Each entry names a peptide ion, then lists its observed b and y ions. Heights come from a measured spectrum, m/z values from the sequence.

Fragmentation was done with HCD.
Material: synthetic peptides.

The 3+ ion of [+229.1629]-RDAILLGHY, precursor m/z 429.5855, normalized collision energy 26
[182.081,90] (y1),
[251.153,60] (b2++),
[286.671,30] (b3++),
[319.140,50] (y2),
[343.213,30] (b4++),
[376.162,20] (y3),
[399.755,70] (b5++),
[456.297,120] (b6++),
[484.808,999] (b7++),
[489.246,20] (y4),
[553.338,180] (b8++),
[602.330,30] (y5),
[685.419,20] (b4),
[786.451,10] (y7),
[798.503,40] (b5),
[911.588,10] (b6),
[968.609,120] (b7)

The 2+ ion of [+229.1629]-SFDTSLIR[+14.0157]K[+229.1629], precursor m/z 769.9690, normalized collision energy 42
[317.202,559] (b1),
[376.276,999] (y1),
[464.271,160] (b2),
[480.824,200] (y6++),
[546.393,50] (y2),
[579.298,879] (b3),
[582.335,20] (b8++),
[659.477,30] (y3),
[680.345,150] (b4),
[767.377,430] (b5),
[859.593,60] (y5),
[880.461,330] (b6),
[960.640,340] (y6),
[993.545,140] (b7),
[1075.667,40] (y7),
[1222.736,50] (y8)

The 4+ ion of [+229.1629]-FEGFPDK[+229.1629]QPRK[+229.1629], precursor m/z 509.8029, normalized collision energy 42
[315.218,100] (y3++),
[372.254,999] (y5+++),
[376.276,320] (y1),
[377.239,210] (b1),
[379.248,290] (y4++),
[442.947,60] (y7+++),
[506.281,310] (b2),
[510.977,100] (y9+++),
[553.991,70] (y10+++),
[554.312,50] (b10+++),
[557.877,90] (y5++),
[563.303,639] (b3),
[615.390,30] (y6++),
[629.430,30] (y3),
[640.358,90] (b7++),
[663.917,150] (y7++),
[704.387,40] (b8++),
[710.371,270] (b4),
[752.914,30] (b9++),
[765.961,60] (y9++),
[830.483,60] (y10++),
[922.451,220] (b6)

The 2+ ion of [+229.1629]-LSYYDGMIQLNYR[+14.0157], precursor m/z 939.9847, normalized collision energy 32
[189.135,430] (y1),
[343.254,889] (b1),
[352.198,80] (y2),
[430.286,500] (b2),
[466.241,90] (y3),
[593.350,420] (b3),
[707.383,120] (y5),
[756.413,190] (b4),
[820.468,80] (y6),
[871.440,919] (b5),
[928.461,270] (b6),
[951.508,90] (y7),
[1008.530,999] (y8),
[1059.502,579] (b7),
[1123.556,130] (y9),
[1172.586,320] (b8),
[1286.620,260] (y10),
[1300.645,290] (b9),
[1449.683,190] (y11),
[1527.771,120] (b11),
[1536.715,400] (y12)

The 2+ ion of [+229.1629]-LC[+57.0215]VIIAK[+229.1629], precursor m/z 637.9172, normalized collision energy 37
[343.254,839] (b1),
[376.276,819] (y1),
[447.313,809] (y2),
[503.285,769] (b2),
[560.397,769] (y3),
[602.353,749] (b3),
[673.481,609] (y4),
[715.437,999] (b4),
[772.549,240] (y5),
[828.521,500] (b5),
[899.559,290] (b6),
[932.580,659] (y6)

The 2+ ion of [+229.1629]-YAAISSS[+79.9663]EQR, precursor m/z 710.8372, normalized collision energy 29
[175.119,360] (y1),
[303.178,999] (y2),
[393.234,420] (b1),
[432.220,290] (y3),
[464.271,290] (b2),
[535.308,350] (b3),
[648.392,500] (b4),
[735.424,380] (b5),
[773.283,30] (y6),
[822.456,40] (b6),
[1118.497,30] (b8),
[1246.555,30] (b9)

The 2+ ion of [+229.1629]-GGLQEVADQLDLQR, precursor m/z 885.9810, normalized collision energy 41
[175.119,639] (y1),
[287.192,170] (b1),
[303.178,130] (y2),
[344.213,360] (b2),
[416.262,999] (y3),
[457.297,360] (b3),
[531.289,100] (y4),
[585.356,420] (b4),
[644.373,50] (y5),
[714.398,729] (b5),
[772.431,450] (y6),
[813.467,230] (b6),
[884.504,100] (b7),
[887.458,40] (y7),
[958.495,60] (y8),
[999.531,240] (b8),
[1057.564,70] (y9),
[1127.589,60] (b9),
[1186.606,40] (y10),
[1240.673,10] (b10),
[1314.665,20] (y11),
[1355.700,50] (b11),
[1484.770,10] (y13),
[1596.843,20] (b13)

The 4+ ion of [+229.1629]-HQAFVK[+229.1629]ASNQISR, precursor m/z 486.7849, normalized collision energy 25
[175.119,49] (y1),
[184.118,24] (b1++),
[248.147,634] (b2++),
[262.151,73] (y2),
[283.666,804] (b3++),
[357.200,390] (b4++),
[367.229,366] (b1),
[375.235,122] (y3),
[390.578,439] (b6+++),
[406.734,97] (b5++),
[411.249,24] (y9+++),
[414.257,219] (b7+++),
[443.268,97] (b8+++),
[460.272,73] (y10+++),
[481.282,73] (b9+++),
[495.288,97] (b2),
[503.294,122] (y4),
[523.968,97] (b10+++),
[526.637,49] (y12+++),
[566.325,244] (b3),
[566.835,779] (y8++),
[585.363,97] (b6++),
[616.370,707] (y9++),
[617.337,244] (y5),
[620.882,73] (b7++),
[664.398,49] (b8++),
[689.904,999] (y10++),
[704.369,195] (y6),
[713.393,97] (b4),
[721.419,73] (b9++),
[725.422,292] (y11++),
[775.406,195] (y7),
[785.449,49] (b10++),
[789.452,24] (y12++)

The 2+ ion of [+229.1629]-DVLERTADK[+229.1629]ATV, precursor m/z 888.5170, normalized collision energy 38
[345.197,230] (b1),
[444.266,140] (b2),
[545.825,180] (y8++),
[557.350,90] (b3),
[565.306,280] (b8++),
[647.429,669] (y4),
[666.888,150] (y10++),
[686.392,210] (b4),
[716.422,999] (y11++),
[743.935,210] (b9++),
[762.456,60] (y5),
[779.454,140] (b10++),
[829.978,160] (b11++),
[833.493,80] (y6),
[842.493,80] (b5),
[934.541,140] (y7),
[1090.642,60] (y8),
[1129.605,719] (b8),
[1431.837,70] (y11)

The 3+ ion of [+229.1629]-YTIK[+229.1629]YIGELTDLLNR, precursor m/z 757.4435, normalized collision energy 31
[175.119,200] (y1),
[393.234,100] (b1),
[402.246,33] (y3),
[482.815,166] (b4++),
[494.281,33] (b2),
[515.330,566] (y4),
[564.347,300] (b5++),
[620.889,433] (b6++),
[630.357,67] (y5),
[649.400,67] (b7++),
[713.921,233] (b8++),
[731.405,67] (y6),
[770.463,133] (b9++),
[820.987,67] (b10++),
[832.483,67] (y12++),
[844.489,100] (y7),
[878.500,999] (b11++),
[889.025,67] (y13++),
[935.042,200] (b12++),
[939.549,166] (y14++),
[973.531,33] (y8),
[991.584,100] (b13++),
[1030.553,300] (y9),
[1048.606,133] (b14++),
[1143.637,100] (y10),
[1306.700,67] (y11)

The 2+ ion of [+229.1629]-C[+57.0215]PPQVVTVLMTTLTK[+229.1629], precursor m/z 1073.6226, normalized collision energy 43
[376.276,789] (y1),
[390.201,999] (b1),
[477.323,410] (y2),
[487.254,120] (b2),
[590.407,210] (y3),
[691.455,230] (y4),
[712.365,460] (b4),
[792.503,220] (y5),
[811.433,210] (b5),
[910.502,110] (b6),
[923.543,210] (y6),
[1011.549,140] (b7),
[1036.627,140] (y7),
[1110.618,80] (b8),
[1135.696,60] (y8),
[1223.702,60] (b9),
[1236.744,100] (y9),
[1335.812,30] (y10)

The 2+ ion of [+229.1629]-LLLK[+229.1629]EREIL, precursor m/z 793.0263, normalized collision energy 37
[343.254,999] (b1),
[456.338,739] (b2),
[463.844,100] (b4++),
[508.819,70] (y6++),
[528.365,100] (b5++),
[530.330,619] (y4),
[565.361,110] (y7++),
[569.422,310] (b3),
[606.416,380] (b6++),
[621.903,180] (y8++),
[659.372,150] (y5),
[670.937,959] (b7++),
[727.479,509] (b8++),
[926.680,120] (b4),
[1016.630,320] (y6),
[1055.723,270] (b5),
[1129.714,490] (y7),
[1242.798,699] (y8)